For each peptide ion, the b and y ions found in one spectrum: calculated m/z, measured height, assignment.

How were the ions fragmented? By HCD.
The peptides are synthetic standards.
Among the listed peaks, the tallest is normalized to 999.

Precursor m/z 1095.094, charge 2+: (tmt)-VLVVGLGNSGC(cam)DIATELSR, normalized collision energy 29
[175.119,110] y1 | [262.151,60] y2
[329.239,559] b1 | [375.235,150] y3
[442.323,689] b2 | [504.278,50] y4
[541.391,999] b3 | [605.325,80] y5
[640.460,739] b4 | [676.362,110] y6
[697.481,360] b5 | [789.446,490] y7
[810.565,370] b6 | [824.902,30] y16 2+
[867.586,120] b7 | [904.473,40] y8
[981.629,110] b8 | [1064.504,40] y9
[1068.661,80] b9 | [1121.526,120] y10
[1125.683,30] b10 | [1208.558,140] y11
[1285.714,30] b11 | [1322.600,120] y12
[1379.622,569] y13 | [1400.740,260] b12
[1492.706,180] y14 | [1513.825,80] b13
[1549.728,869] y15 | [1584.862,50] b14
[1648.796,589] y16 | [1685.909,20] b15
[1747.864,280] y17 | [1814.952,30] b16
[1860.948,290] y18

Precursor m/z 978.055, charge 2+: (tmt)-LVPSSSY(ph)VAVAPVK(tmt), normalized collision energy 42
[343.254,999] b1 | [376.276,350] y1
[442.323,549] b2 | [475.344,50] y2
[572.397,519] y3 | [626.407,30] b4
[643.434,260] y4 | [713.440,40] b5
[742.502,40] y5 | [800.472,30] b6
[813.540,50] y6 | [912.608,20] y7
[1043.501,20] b7 | [1142.570,20] b8
[1213.607,20] b9 | [1312.675,10] b10

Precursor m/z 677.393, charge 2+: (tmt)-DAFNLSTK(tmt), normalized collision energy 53
[345.197,999] b1 | [376.276,110] y1
[416.234,360] b2 | [477.323,40] y2
[563.303,140] b3 | [564.355,20] y3
[677.346,140] b4 | [790.430,10] b5

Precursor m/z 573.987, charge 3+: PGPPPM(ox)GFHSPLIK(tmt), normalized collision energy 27
[155.081,870] b2 | [252.134,240] b3
[349.187,148] b4 | [350.252,851] y4 2+
[376.276,777] y1 | [393.768,130] y5 2+
[462.297,37] y6 2+ | [467.716,278] b9 2+
[489.360,611] y2 | [511.232,333] b10 2+
[602.444,166] y3 | [616.300,55] b12 2+
[637.860,37] y9 2+ | [686.386,240] y10 2+
[699.497,999] y4 | [734.913,629] y11 2+
[783.439,166] y12 2+ | [786.529,240] y5
[811.950,259] y13 2+ | [923.588,37] y6
[1021.456,55] b10

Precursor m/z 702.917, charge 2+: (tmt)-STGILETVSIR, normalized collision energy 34
[175.119,999] y1 | [288.203,140] y2
[317.202,480] b1 | [418.250,260] b2
[575.351,789] y5 | [588.355,519] b4
[701.440,460] b5 | [817.478,370] y7
[830.482,829] b6 | [931.530,460] b7
[987.583,290] y9 | [1030.598,280] b8
[1088.631,420] y10 | [1117.630,440] b9